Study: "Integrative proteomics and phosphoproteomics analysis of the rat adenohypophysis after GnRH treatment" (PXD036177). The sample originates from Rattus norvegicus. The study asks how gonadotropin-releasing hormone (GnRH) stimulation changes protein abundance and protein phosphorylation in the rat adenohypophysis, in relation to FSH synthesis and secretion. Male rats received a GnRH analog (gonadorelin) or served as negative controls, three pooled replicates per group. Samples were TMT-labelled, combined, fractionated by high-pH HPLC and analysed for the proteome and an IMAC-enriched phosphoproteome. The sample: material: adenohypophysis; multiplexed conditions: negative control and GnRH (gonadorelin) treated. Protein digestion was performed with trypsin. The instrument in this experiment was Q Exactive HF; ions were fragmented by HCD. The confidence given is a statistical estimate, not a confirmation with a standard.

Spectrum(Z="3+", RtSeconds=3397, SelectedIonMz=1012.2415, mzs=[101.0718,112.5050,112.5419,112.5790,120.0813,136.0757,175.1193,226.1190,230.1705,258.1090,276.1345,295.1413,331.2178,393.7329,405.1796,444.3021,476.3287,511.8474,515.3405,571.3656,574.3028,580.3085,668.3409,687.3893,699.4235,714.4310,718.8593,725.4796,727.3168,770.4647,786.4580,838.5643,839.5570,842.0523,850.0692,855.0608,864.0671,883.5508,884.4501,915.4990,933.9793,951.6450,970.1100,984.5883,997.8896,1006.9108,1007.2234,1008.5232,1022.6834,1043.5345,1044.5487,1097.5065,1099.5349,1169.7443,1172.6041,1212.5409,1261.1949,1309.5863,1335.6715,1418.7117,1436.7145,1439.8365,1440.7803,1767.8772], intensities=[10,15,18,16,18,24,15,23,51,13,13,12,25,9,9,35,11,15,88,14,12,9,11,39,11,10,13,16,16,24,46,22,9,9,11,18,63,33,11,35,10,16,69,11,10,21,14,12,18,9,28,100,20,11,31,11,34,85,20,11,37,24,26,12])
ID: (tmt)-TLAPLLLAFVTK(tmt)PNGALESC(cam)SFAR, high
Molecular formula: C133[13C]8H230N32[15N]2O37S; Calculated mass: 3033.7091 Da; Precursor error: -2.1 ppm; Protein's organism: Rattus norvegicus; Order taken from the database: P4-L5, V10-K12, P13-N14, G15-E18, S19-A23
Annotated peaks:
- 175.1193: y(1) +R
- 727.3168: y(6)
- 1097.5065: y(10)
- 331.2178: b(1) +(tmt)-T
- 444.3021: b(2) +L
- 515.3405: b(3) +A
- 725.4796: b(5) +PL
- 838.5643: b(6) +L
- 951.6450: b(7) +L
- 1022.6834: b(8) +A
- 1169.7443: b(9) +F
- 864.0671: b(12)^2 +VTK(tmt)
- 855.0608: b(12)-18^2
- 120.0813: immonium F
- 230.1705: tag ion